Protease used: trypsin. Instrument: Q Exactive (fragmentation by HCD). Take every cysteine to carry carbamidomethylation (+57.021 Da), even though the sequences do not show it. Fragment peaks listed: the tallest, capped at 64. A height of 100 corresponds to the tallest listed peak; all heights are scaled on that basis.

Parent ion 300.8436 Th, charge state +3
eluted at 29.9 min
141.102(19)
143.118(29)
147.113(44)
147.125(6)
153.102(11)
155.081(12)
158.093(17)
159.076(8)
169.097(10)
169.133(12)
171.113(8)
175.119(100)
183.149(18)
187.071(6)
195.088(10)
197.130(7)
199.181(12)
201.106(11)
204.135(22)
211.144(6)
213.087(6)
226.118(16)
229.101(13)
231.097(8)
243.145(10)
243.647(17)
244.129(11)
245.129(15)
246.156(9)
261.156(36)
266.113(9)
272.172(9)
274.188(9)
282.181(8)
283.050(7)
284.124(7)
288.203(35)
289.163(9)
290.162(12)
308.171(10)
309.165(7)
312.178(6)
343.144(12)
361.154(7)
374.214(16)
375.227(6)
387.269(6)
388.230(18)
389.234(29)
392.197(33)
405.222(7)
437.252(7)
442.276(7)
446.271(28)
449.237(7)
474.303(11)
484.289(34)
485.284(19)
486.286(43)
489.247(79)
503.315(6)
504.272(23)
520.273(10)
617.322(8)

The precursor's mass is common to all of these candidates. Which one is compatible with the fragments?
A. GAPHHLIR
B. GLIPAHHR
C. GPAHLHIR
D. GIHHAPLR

Choice B, GLIPAHHR.

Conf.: confident
Peaks accounted for: 175.119 y1, 143.118 a2, 158.093 y1-NH3, 153.102 b2-H2O, 520.273 y4, 617.322 y5, 171.113 b2, 449.237 y3, 309.165 y5²⁺, 312.178 y2